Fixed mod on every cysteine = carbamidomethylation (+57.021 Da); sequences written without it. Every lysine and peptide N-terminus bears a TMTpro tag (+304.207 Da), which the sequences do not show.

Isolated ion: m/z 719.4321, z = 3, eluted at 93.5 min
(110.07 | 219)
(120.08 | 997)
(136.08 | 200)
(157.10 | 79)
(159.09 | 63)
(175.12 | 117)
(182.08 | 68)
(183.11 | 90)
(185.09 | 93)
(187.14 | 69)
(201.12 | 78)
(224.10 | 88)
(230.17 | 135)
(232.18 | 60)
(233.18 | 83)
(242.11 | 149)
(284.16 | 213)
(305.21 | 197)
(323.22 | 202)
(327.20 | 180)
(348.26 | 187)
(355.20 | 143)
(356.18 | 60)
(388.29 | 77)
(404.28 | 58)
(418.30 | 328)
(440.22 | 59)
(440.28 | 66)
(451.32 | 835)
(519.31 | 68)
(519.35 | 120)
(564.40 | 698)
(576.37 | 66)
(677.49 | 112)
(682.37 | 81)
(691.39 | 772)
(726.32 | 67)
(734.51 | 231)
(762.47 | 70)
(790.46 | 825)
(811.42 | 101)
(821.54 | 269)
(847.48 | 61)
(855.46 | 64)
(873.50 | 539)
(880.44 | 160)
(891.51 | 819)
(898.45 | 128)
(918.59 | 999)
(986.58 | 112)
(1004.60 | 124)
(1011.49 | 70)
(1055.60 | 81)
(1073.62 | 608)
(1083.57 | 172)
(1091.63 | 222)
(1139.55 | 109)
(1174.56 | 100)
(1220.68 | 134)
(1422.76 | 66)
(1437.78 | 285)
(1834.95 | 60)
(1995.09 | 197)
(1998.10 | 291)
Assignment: ITGDVTISFPSGIIK, 0.99
Error: -0.2 ppm | Explained intensity: 70% | Precursor neutral mass: 2155.274 Da
Interpreted peaks:
y6 918.59
imm(F) 120.08
y1 451.32
b5 790.46
b6 891.51
b4 691.39
y2 564.40
b8-H2O 1073.62
b6-H2O 873.50
b1 418.30
y5 821.54
y4 734.51
b8 1091.63
intact tag 305.21
int(PSG) 242.11
int(PSGI) 355.20
b9-H2O 1220.68
b7 1004.60
b2 519.35
y3 677.49
b7-H2O 986.58
int(PS) 185.09
int(VT-H2O) 183.11
int(PSG-H2O) 224.10
int(PS-CO) 157.10
int(VT) 201.12
a5 762.47
b3 576.37

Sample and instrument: Species of origin: Rattus norvegicus. Protein digestion was performed with trypsin. The instrument used was Q Exactive HF.